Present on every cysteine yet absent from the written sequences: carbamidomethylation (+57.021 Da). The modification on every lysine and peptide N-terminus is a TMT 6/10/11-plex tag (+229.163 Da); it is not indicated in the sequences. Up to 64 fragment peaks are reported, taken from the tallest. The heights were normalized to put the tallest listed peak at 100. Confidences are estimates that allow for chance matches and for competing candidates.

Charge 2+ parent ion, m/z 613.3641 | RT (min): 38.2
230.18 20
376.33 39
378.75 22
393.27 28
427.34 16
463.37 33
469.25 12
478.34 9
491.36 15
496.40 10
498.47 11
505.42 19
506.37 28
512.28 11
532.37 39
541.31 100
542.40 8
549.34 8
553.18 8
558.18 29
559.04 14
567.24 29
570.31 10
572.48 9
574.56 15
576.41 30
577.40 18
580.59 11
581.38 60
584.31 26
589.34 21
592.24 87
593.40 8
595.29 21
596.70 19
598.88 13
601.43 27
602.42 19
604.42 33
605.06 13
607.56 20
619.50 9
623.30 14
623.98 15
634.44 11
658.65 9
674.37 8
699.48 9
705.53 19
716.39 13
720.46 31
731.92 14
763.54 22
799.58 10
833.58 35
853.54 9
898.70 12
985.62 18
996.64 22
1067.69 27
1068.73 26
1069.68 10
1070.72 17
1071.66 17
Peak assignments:
  376.33 y(1)
  463.37 y(2)
  607.56 y(4)
  720.46 y(5)
  506.37 b(2)
  619.50 b(3)
  763.54 b(5)
  601.43 b(3)-H2O
  478.34 a(2)
  604.42 precursor-H2O++
Matches:
#1 FELSGSK (prob. 80%)
Precursor neutral mass: 1224.714 Da

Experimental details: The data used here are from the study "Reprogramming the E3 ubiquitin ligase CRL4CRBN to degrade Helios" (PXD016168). Sample species: Homo sapiens. Recorded for this sample: run type: fraction series; strain: Jurkat; material: cells; health: T-cell acute lymphoblastic leukemia cell line; time: 4 hours; tmt channels: vehicle (DMSO) x3, ALV1 1 µM, ALV2 1 µM; fraction: 20. The sample was digested using trypsin. Acquisition: CID on Orbitrap Fusion Lumos. Fragment tolerance: 0.5 m/z.